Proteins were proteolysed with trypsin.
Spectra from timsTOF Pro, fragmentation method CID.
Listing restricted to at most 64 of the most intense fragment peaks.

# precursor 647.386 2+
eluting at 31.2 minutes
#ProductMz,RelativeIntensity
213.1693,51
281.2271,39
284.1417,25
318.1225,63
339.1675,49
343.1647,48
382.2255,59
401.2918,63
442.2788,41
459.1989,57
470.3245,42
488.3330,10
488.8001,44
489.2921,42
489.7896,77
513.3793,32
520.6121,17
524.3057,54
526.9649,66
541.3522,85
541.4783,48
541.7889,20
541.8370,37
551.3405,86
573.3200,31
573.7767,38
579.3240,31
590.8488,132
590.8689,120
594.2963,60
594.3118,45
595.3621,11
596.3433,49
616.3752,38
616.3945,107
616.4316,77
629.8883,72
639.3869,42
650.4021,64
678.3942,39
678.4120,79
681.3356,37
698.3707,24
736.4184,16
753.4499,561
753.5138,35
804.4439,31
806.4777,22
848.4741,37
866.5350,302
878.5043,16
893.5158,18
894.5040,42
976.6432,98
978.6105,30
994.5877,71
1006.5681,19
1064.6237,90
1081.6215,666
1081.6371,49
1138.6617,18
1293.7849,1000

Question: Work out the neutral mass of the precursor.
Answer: It comes to 1292.757 Da, via (m/z − 1.00728) × 2.

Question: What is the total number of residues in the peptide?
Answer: Residues: 11.

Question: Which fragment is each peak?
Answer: 401.29 -> y3+ +LLR, 488.33 -> y4+ +S, 616.38 -> y5+ +Q, 753.45 -> y6+ +H, 866.54 -> y7+ +L, 994.59 -> y8+ +Q, 1081.62 -> y9+ +S, 590.85 -> y10++ +V, 678.39 -> b6+, 1006.57 -> b9+ +QSL, 736.42 -> y6-NH3+, 488.80 -> y8-H2O++, 489.29 -> y8-NH3++, 524.31 -> b5-NH3+, 650.40 -> a6+

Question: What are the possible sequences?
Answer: {"LVSQLHQSLLR": "high"}

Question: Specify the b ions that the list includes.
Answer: b6 and b9.

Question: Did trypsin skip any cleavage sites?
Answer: No site was missed.

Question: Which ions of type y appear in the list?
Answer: y3, y4, y5, y6, y7, y8, y9 and y10.

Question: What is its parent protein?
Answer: Glutathione synthetase, chloroplastic (GSH2, P46416), residues 223 to 233; number of other genes with the same peptide: 4.